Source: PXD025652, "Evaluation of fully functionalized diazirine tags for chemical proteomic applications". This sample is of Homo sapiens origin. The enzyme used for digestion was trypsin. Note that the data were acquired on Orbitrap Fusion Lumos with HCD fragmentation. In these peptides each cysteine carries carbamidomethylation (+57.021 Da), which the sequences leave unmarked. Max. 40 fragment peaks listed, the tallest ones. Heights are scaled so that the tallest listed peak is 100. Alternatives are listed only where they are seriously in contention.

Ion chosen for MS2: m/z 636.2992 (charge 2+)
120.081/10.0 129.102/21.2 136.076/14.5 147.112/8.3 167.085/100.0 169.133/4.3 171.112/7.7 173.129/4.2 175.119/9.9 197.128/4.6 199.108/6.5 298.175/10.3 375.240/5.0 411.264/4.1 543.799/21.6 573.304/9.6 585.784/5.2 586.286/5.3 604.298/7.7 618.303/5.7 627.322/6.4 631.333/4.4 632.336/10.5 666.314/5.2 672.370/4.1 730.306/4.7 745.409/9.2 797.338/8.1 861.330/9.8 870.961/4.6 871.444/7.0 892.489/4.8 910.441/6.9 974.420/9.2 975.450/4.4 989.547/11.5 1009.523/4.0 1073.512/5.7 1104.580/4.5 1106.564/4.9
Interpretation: TPVLMNFM(+15.99)M(+15.99)R 90%; else TPVLM(+15.99)NFM(+15.99)MR 5%; else TPVLM(+15.99)NFMM(+15.99)R 5%
Modified residues: oxidation on M8 and oxidation on M9
Molecular formula: C54H90N14O15S3
Theoretical neutral mass: 1270.5872 Da
Error: -2.7 ppm
Intensity explained: 22%
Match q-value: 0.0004
Taxon: Homo sapiens
Order not fixed by the main ion series: N6-M9
Peak annotations, taking the likeliest candidate:
120.081/10.0[Imm-F] 129.102/21.2[?] 136.076/14.5[?] 147.112/8.3[?] 167.085/100.0[?] 169.133/4.3[?] 171.112/7.7[a2] 173.129/4.2[?] 175.119/9.9[y1] 197.128/4.6[?] 199.108/6.5[b2] 298.175/10.3[b3] 375.240/5.0[?] 411.264/4.1[b4] 543.799/21.6[?] 573.304/9.6[?] 585.784/5.2[y9^2] 586.286/5.3[y9^2+i] 604.298/7.7[?] 618.303/5.7[?] 627.322/6.4[?] 631.333/4.4[?] 632.336/10.5[?] 666.314/5.2[?] 672.370/4.1[?] 730.306/4.7[y5] 745.409/9.2[?] 797.338/8.1[?] 861.330/9.8[y6] 870.961/4.6[?] 871.444/7.0[?] 892.489/4.8[?] 910.441/6.9[?] 974.420/9.2[y7] 975.450/4.4[?] 989.547/11.5[?] 1009.523/4.0[?] 1073.512/5.7[y8] 1104.580/4.5[?] 1106.564/4.9[?]